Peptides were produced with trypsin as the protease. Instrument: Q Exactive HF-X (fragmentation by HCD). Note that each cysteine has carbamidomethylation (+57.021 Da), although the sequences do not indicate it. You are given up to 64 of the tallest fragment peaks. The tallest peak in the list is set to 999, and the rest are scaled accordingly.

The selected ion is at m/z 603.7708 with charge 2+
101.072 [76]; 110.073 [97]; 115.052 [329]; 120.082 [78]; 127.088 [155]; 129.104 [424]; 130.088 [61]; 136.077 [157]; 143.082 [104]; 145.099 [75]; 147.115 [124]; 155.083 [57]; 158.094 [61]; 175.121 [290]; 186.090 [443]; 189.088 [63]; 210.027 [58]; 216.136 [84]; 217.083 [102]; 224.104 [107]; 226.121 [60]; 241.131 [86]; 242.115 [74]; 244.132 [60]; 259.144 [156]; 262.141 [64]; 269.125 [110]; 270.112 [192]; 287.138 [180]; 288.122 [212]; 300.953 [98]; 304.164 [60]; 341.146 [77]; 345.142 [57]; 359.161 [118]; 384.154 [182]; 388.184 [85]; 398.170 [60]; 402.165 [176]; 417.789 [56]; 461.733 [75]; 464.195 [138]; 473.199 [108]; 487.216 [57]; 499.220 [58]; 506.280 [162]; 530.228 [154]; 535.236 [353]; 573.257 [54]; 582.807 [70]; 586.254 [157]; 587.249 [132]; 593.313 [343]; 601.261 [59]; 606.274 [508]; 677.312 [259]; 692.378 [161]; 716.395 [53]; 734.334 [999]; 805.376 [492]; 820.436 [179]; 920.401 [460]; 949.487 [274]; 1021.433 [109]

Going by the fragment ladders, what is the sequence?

Precursor m/z = 603.7708, charge = 2+, neutral mass = 1205.527 Da.

y ions read from the C-terminal end; the starting point is water plus a proton (19.018):
y1 175.121: +156.103 = R
y2 304.164: +129.043 = E
y3 464.195: +160.031 = C(+57.02)
y4 535.236: +71.041 = A
y5 606.274: +71.038 = A
y6 677.312: +71.038 = A
y7 734.334: +57.022 = G
y8 805.376: +71.042 = A
y9 920.401: +115.025 = D
y10 1021.433: +101.032 = T
What remains between the final y ion and the whole peptide (MH+)? 185.10 = a gap that may be G + K (this step gives no order)

b series, read from the N-terminus, starting from a proton (1.007):
b? 115.052: +114.045 = a mass that would fit N, or G + G
b? 186.090: +71.038 = A
b? 287.138: +101.048 = T
b? 402.165: +115.027 = D
b? 473.199: +71.034 = A
b? 530.228: +57.029 = G
b? 601.261: +71.033 = A

Together the steps give [114.045]ATDAGAAACER, with each open stretch written as its mass.

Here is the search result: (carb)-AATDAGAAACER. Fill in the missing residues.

- (carb)-A: calculated 114.043, observed 114.045
Peptide mass: 1205.509 Da (calculated).

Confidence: strong
Annotation:
- b1, 115.052
- int(AA), 143.082
- a2, 158.094
- y1, 175.121
- b2, 186.090
- int(TD-CO), 189.088
- int(TD), 217.083
- a3, 259.144
- b3-H2O, 269.125
- int(ATD-H2O), 270.112
- b3, 287.138
- int(ATD), 288.122
- y2, 304.164
- int(TDAG), 345.142
- y7-NH3(2+), 359.161
- b4-H2O, 384.154
- b4, 402.165
- y3, 464.195
- b5, 473.199
- b6, 530.228
- y4, 535.236
- b7, 601.261
- y5, 606.274
- y6, 677.312
- y7, 734.334
- y8, 805.376
- y9, 920.401
- y10, 1021.433